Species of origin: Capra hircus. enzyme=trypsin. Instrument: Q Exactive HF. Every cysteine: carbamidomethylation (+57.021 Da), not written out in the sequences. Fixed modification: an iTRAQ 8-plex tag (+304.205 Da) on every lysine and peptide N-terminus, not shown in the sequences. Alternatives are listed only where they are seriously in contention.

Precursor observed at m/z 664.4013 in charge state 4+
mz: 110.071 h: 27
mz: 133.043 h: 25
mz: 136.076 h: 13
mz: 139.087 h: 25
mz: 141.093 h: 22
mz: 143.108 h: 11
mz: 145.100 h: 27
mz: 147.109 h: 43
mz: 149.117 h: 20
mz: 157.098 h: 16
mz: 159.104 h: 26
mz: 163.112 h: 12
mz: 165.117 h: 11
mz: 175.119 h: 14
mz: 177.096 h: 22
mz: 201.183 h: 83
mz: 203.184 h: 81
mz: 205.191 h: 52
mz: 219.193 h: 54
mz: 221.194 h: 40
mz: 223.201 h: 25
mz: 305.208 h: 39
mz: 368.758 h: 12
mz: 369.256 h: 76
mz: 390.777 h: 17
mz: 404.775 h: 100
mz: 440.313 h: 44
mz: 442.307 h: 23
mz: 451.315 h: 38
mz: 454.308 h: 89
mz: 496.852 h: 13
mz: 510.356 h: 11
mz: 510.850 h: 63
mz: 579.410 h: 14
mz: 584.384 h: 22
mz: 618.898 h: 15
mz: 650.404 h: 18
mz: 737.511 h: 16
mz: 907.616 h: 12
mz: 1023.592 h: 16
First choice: KAVLFCLSEDKK (confident)
Modified residues: only the fixed ones | Chemical formula: C92[13C]28H204N28[15N]4O31S | Monoisotopic mass: 2653.5912 Da | Mass error: -5.7 ppm | Bond coverage: 7 of 11 | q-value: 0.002 | Measured neutral mass: 2653.576 Da | Residues whose order the peaks leave open: C6-D10
Fragment assignments:
ion	m/z
y1	451.315
y2++	442.307
b1	737.511
b1++	369.256
b2++	404.775
b3	907.616
b3++	454.308
b4++	510.850
b5++	584.384
immonium C(cam)	133.043
intact tag	305.208